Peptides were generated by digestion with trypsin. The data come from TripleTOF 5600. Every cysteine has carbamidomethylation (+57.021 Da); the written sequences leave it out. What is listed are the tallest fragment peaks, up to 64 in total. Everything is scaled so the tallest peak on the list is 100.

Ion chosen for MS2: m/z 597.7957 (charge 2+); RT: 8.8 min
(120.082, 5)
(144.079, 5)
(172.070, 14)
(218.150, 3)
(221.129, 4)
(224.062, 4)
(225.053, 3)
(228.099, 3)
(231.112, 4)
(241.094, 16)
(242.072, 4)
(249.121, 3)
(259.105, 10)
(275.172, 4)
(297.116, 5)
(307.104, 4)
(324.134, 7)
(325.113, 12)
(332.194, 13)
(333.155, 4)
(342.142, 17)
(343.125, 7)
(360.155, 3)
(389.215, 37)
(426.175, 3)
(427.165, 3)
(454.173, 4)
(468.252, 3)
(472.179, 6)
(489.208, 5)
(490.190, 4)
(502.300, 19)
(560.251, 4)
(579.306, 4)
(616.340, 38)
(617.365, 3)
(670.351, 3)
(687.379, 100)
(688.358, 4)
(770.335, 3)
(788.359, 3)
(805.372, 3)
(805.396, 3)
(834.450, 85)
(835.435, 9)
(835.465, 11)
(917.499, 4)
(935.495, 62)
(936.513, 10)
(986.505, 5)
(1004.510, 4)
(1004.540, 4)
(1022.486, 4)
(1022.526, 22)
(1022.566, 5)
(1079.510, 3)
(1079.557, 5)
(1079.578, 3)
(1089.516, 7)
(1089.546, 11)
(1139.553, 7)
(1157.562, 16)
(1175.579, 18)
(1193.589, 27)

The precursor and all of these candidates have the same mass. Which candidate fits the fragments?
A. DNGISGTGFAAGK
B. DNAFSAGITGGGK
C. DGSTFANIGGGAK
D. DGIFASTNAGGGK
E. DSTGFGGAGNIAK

C. Looking at matched b and y ions, we get 2 for A, 1 for B, 12 for C, 3 for D and 5 for E.

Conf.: 0.99
Ions assigned:
imm. F: 120.082
int GGG: 172.070
y2: 218.150
y3: 275.172
y4: 332.194
int FAN: 333.155
b4-H2O: 343.125
y5: 389.215
y10++: 468.252
b5-H2O: 490.190
y6: 502.300
y7: 616.340
y8-NH3: 670.351
y8: 687.379
b8-H2O: 788.359
y9: 834.450
y10: 935.495
y11-H2O: 1004.510
y11: 1022.526
y12: 1079.557